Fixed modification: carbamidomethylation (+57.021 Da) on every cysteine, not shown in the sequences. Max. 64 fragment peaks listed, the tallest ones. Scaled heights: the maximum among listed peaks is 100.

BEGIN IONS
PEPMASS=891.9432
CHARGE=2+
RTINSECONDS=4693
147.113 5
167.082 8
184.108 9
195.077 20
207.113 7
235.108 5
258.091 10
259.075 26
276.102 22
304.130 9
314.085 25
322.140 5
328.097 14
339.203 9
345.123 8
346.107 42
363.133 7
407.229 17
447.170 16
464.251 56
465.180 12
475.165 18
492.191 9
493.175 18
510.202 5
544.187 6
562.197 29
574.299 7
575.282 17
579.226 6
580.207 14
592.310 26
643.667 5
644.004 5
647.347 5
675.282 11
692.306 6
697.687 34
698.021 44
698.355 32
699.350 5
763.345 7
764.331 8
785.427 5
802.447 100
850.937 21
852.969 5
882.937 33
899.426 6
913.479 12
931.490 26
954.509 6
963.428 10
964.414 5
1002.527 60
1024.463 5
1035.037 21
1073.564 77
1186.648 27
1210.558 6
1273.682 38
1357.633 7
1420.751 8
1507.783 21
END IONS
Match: QM[Oxidation]SFSLAAEPIQGPYK (0.99)
Mass error: +3.4 ppm
Explained intensity: 67%
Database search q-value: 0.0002
Order taken from the database: Q1-M2, P10-I11, P14-Y15
Labelled peaks:
- 147.113: y1
- 207.113: internal SF-CO
- 235.108: internal SF
- 258.091: b2-H2O
- 259.075: b2-NH3
- 276.102: b2
- 304.130: internal SFS-H2O
- 322.140: internal SFS
- 339.203: internal PIQ
- 345.123: b3-H2O
- 346.107: b3-NH3
- 363.133: b3
- 407.229: y3
- 464.251: y4
- 492.191: b4-H2O
- 493.175: b4-NH3
- 510.202: b4
- 575.282: y5-NH3
- 579.226: b5-H2O
- 580.207: b5-NH3
- 592.310: y5
- 692.306: b6-H2O
- 763.345: b7-H2O
- 764.331: b7-NH3
- 785.427: y7-NH3
- 802.447: y7
- 882.937: precursor-H2O²⁺
- 913.479: y8-H2O
- 931.490: y8
- 963.428: b9-H2O
- 964.414: b9-NH3
- 1002.527: y9
- 1073.564: y10
- 1186.648: y11
- 1273.682: y12
- 1420.751: y13
- 1507.783: y14

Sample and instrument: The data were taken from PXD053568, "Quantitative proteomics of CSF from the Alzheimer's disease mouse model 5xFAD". Organism of origin: Mus musculus. The study tests how amyloid pathology in the 5xFAD Alzheimer's disease mouse model changes the cerebrospinal fluid proteome, using an improved CSF collection method. CSF from 7-month-old 5xFAD mice and wild-type littermates (n = 5 each) was analysed by label-free LC-MS/MS with both data-dependent and data-independent acquisition. Conditions of this sample: material: cerebrospinal fluid. enzyme=trypsin. Recorded with HCD fragmentation (instrument: Q Exactive HF).